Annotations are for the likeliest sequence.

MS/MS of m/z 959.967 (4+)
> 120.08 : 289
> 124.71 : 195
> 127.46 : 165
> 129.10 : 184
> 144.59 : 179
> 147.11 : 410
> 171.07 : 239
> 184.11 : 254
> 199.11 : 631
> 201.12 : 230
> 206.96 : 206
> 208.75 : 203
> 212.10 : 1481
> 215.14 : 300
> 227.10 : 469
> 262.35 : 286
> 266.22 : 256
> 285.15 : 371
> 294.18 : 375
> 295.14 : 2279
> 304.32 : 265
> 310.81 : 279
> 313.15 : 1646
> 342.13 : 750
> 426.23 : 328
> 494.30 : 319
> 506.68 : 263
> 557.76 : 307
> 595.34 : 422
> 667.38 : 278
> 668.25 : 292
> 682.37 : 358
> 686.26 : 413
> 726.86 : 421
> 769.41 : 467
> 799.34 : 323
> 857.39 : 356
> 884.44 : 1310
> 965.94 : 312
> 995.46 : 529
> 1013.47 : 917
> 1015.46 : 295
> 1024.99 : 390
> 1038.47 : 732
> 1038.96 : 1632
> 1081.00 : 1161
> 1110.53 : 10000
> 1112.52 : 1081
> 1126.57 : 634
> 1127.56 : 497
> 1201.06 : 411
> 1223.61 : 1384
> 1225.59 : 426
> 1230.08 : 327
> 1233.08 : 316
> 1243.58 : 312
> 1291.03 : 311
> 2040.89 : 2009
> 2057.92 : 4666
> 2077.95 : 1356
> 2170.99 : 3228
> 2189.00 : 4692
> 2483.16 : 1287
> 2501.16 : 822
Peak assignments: 1110.53 y10, 2189.00 b19, 2057.92 b18-H2O, 2170.99 b19-H2O, 295.14 internal PNT-H2O, 313.15 internal PNT, 212.10 internal PN, 1223.61 b10, 884.44 y8, 2483.16 b22-H2O, 1013.47 y9, 2501.16 b22, 342.13 internal PED, 1038.47 b18++, 1126.57 b9, 199.11 internal PE-CO, 995.46 y9-H2O, 227.10 internal PE, 769.41 y7, 595.34 y5, 147.11 y1, 1024.99 y19-NH3++, 294.18 y2, 682.37 y6, 857.39 b7, 426.23 internal LPNT, 494.30 y4, 215.14 a2, 120.08 imm(F), 184.11 internal PN-CO, 201.12 internal SL, 129.10 y1-H2O
Best hit: ELQDSFHLRPSPYSNC[+57.0215]GSLPNTILPEDSSTSLFK (probable)
Modifications: carbamidomethylation on C16; Formula: C168H258N44O57S; Theoretical neutral mass: 3835.8363 Da; Bond coverage: 15 of 33; Measured neutral mass: 3835.839 Da

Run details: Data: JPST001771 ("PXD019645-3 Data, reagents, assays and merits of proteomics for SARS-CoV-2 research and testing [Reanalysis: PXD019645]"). The sample: material: cells. Enzyme: trypsin. The spectra were recorded on Orbitrap Fusion Lumos.